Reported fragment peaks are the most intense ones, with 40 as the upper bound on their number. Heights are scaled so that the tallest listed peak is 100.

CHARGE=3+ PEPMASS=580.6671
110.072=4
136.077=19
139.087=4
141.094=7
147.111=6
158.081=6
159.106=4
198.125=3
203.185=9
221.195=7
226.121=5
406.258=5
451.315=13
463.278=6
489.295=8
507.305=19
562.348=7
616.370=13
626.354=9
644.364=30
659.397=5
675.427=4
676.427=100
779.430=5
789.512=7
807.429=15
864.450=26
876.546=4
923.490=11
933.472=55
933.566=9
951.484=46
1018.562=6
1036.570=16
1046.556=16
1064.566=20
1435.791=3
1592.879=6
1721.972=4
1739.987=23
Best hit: [iTRAQ8plex]-TTHYGSLPQK[iTRAQ8plex]
Reliability: 99%
Modified residues: an iTRAQ 8-plex tag on the N-terminus and an iTRAQ 8-plex tag on K10
Formula: C64[13C]14H126N20[15N]2O22
Error: -1.9 ppm
Explained intensity: 86%
Cleavages seen: 8 of 9
Source protein: Myelin basic protein (Mbp, P04370)
Location: 196-205
Peak assignments:
110.072=4 <imm H>
136.077=19 <imm Y>
139.087=4 <?>
141.094=7 <?>
147.111=6 <?>
158.081=6 <?>
159.106=4 <?>
198.125=3 <?>
203.185=9 <?>
221.195=7 <?>
226.121=5 <?>
406.258=5 <b1+>
451.315=13 <y1+>
463.278=6 <?>
489.295=8 <b2-H2O+>
507.305=19 <b2+>
562.348=7 <y2-NH3+>
616.370=13 <a3+>
626.354=9 <b3-H2O+>
644.364=30 <b3+>
659.397=5 <y3-NH3+>
675.427=4 <?>
676.427=100 <y3+>
779.430=5 <a4+>
789.512=7 <y4+>
807.429=15 <b4+>
864.450=26 <b5+>
876.546=4 <y5+>
923.490=11 <a6+>
933.472=55 <b6-H2O+>
933.566=9 <y6+>
951.484=46 <b6+>
1018.562=6 <?>
1036.570=16 <a7+>
1046.556=16 <b7-H2O+>
1064.566=20 <b7+>
1435.791=3 <?>
1592.879=6 <?>
1721.972=4 <?>
1739.987=23 <prec+>

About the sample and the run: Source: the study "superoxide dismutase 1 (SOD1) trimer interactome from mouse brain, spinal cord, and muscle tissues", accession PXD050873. The biological material was derived from Mus musculus. Tissue homogenized for total protein; purified SOD1 dimer/trimer proteins covalently linked to magnetic carboxyl beads for pull-down; bound proteins eluted and identified by MALDI TOF/TOF mass spectrometry (5800 TOF/TOF), results processed in Scaffold. Enzyme: trypsin. The mass spectrometer used for acquisition was 5800 TOF/TOF.